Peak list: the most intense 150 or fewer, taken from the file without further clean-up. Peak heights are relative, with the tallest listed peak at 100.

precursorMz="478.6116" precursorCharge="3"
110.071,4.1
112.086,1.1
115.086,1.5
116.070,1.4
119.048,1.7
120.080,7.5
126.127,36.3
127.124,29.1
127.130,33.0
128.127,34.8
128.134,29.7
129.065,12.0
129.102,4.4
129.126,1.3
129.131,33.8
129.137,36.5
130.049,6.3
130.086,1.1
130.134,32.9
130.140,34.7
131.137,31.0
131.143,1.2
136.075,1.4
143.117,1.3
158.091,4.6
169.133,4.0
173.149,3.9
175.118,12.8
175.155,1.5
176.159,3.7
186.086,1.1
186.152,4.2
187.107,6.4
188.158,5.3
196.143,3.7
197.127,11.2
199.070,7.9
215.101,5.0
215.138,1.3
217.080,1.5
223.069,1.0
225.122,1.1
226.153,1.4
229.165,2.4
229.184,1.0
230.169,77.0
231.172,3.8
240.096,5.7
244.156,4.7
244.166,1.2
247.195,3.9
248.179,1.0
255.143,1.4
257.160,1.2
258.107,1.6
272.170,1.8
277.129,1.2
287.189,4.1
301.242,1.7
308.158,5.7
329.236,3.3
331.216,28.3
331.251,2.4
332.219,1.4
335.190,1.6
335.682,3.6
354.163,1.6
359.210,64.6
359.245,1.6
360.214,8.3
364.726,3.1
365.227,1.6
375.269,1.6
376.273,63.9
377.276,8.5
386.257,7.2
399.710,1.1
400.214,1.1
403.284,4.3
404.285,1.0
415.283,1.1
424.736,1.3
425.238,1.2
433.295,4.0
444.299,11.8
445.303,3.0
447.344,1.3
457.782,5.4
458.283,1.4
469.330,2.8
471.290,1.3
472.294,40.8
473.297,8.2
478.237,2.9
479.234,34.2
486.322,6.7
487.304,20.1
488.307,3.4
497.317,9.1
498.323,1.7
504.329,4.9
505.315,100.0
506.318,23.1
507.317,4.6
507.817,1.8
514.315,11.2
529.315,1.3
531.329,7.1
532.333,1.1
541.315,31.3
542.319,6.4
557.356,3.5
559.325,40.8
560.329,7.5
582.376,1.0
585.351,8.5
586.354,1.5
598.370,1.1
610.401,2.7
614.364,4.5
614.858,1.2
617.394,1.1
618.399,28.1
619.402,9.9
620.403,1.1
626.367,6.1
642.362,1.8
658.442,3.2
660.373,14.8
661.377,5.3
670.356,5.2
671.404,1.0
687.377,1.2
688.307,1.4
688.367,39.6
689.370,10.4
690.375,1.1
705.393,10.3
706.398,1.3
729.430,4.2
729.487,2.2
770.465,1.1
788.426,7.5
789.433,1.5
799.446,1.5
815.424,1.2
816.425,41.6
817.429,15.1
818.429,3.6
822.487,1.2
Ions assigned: 376.273 y1 +K[+229.1629], 505.315 y2 +E, 618.399 y3 +I, 359.210 b1 +[+229.1629]-E, 472.294 b2 +L, 559.325 b3 +S, 688.367 b4 +E, 816.425 b5 +Q, 359.245 y1-17, 487.304 y2-18, 244.156 y2-18^2, 729.430 y4-17, 364.726 y4-18^2, 541.315 b3-18, 670.356 b4-18, 331.216 a1, 444.299 a2, 531.329 a3, 660.373 a4, 788.426 a5, 199.070 SE-18 internal, 217.080 SE internal, 240.096 EQ-18 internal, 258.107 EQ internal, 230.169 intact tag, 126.127 tag reporter, 127.124 tag reporter, 127.130 tag reporter, 128.127 tag reporter, 128.134 tag reporter, 129.126 tag reporter, 129.131 tag reporter, 129.137 tag reporter, 130.134 tag reporter, 130.140 tag reporter, 131.137 tag reporter, 131.143 tag reporter, 231.172 intact tag M+1, 332.219 a1 M+1, 360.214 b1 M+1, 365.227 y4-18^2 M+1, 377.276 y1 M+1, 445.303 a2 M+1, 473.297 b2 M+1, 488.307 y2-18 M+1, 506.318 y2 M+1, 507.317 y2 M+2, 532.333 a3 M+1, 542.319 b3-18 M+1, 560.329 b3 M+1, 619.402 y3 M+1, 620.403 y3 M+2, 661.377 a4 M+1, 689.370 b4 M+1, 690.375 b4 M+2, 789.433 a5 M+1, 817.429 b5 M+1, 818.429 b5 M+2
Peptide call: [+229.1629]-ELSEQIEK[+229.1629] (confident)
Molecular formula: C57[13C]8H110N12[15N]2O21; Calculated mass: 1432.8179 Da; Mass error: -3.4 ppm; Share of listed intensity explained: 77%; Backbone bonds with an ion: 7 of 7; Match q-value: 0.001; Measured neutral mass: 1432.813 Da

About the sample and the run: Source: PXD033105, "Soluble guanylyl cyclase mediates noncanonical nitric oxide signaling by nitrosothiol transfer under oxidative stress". Organisms in this study: Mus musculus and Rattus norvegicus. Digestion protease: trypsin. What were the spectra measured on? Q Exactive HF.